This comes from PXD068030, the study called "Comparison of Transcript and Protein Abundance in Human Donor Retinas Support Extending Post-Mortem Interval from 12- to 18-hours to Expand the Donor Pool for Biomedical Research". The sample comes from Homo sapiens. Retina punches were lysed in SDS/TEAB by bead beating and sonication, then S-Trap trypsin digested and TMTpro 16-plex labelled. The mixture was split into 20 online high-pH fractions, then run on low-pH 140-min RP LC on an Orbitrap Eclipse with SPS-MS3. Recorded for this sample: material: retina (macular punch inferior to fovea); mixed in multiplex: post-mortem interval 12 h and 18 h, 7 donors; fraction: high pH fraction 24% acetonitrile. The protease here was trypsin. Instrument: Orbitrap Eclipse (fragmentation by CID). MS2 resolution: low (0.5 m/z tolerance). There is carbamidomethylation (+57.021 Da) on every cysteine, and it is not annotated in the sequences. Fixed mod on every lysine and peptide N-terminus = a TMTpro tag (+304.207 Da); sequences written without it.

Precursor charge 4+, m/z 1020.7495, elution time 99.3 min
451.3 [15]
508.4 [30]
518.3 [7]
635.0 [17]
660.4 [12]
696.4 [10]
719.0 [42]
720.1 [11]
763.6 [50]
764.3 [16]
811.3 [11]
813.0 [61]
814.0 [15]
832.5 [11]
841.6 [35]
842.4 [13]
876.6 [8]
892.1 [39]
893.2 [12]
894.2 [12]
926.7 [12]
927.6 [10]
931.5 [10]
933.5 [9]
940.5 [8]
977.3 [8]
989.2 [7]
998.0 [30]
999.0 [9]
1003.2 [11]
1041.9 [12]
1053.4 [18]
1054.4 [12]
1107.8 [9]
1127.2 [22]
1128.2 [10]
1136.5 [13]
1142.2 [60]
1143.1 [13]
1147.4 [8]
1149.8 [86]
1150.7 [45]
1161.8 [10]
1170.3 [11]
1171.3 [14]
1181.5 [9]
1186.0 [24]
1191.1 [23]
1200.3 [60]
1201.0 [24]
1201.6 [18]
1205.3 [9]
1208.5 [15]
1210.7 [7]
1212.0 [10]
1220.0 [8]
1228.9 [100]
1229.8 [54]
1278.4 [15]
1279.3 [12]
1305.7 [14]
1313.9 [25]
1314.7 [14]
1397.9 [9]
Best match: M[Oxidation]NDDGTVQSSVAVGTPDYISPEILQAMEDGMGK
P(correct): 90%
PTMs: oxidation on M1
Chemical formula: C160[13C]14H281N39[15N]4O62S3
Precursor error: +0.5 ppm
Share of listed intensity explained: 48%
Cleavages seen: 13 of 32
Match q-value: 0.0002
Source protein: Serine/threonine-protein kinase MRCK beta (CDC42BPB, Q9Y5S2)
Organism: Homo sapiens
Neutral mass: 4078.969 Da
Annotation:
451.3 [15] "y1+"
508.4 [30] "y2+"
518.3 [7] "n/a"
635.0 [17] "n/a"
660.4 [12] "n/a"
696.4 [10] "y4+"
719.0 [42] "n/a"
720.1 [11] "n/a"
763.6 [50] "b12++"
764.3 [16] "n/a"
811.3 [11] "y5+"
813.0 [61] "n/a"
814.0 [15] "n/a"
832.5 [11] "n/a"
841.6 [35] "b14++"
842.4 [13] "n/a"
876.6 [8] "n/a"
892.1 [39] "b15++"
893.2 [12] "n/a"
894.2 [12] "n/a"
926.7 [12] "n/a"
927.6 [10] "n/a"
931.5 [10] "b16-H2O++"
933.5 [9] "n/a"
940.5 [8] "y6+ or b16++"
977.3 [8] "n/a"
989.2 [7] "b17-H2O++"
998.0 [30] "b17++"
999.0 [9] "n/a"
1003.2 [11] "n/a"
1041.9 [12] "n/a"
1053.4 [18] "b7+"
1054.4 [12] "b7+ iso1"
1107.8 [9] "n/a"
1127.2 [22] "n/a"
1128.2 [10] "n/a"
1136.5 [13] "n/a"
1142.2 [60] "y8+"
1143.1 [13] "y8+ iso1"
1147.4 [8] "n/a"
1149.8 [86] "y18++"
1150.7 [45] "n/a"
1161.8 [10] "n/a"
1170.3 [11] "n/a"
1171.3 [14] "n/a"
1181.5 [9] "b8+"
1186.0 [24] "n/a"
1191.1 [23] "n/a"
1200.3 [60] "y19++"
1201.0 [24] "n/a"
1201.6 [18] "n/a"
1205.3 [9] "n/a"
1208.5 [15] "n/a"
1210.7 [7] "n/a"
1212.0 [10] "n/a"
1220.0 [8] "n/a"
1228.9 [100] "y20++"
1229.8 [54] "n/a"
1278.4 [15] "y21++"
1279.3 [12] "n/a"
1305.7 [14] "n/a"
1313.9 [25] "y22++"
1314.7 [14] "n/a"
1397.9 [9] "n/a"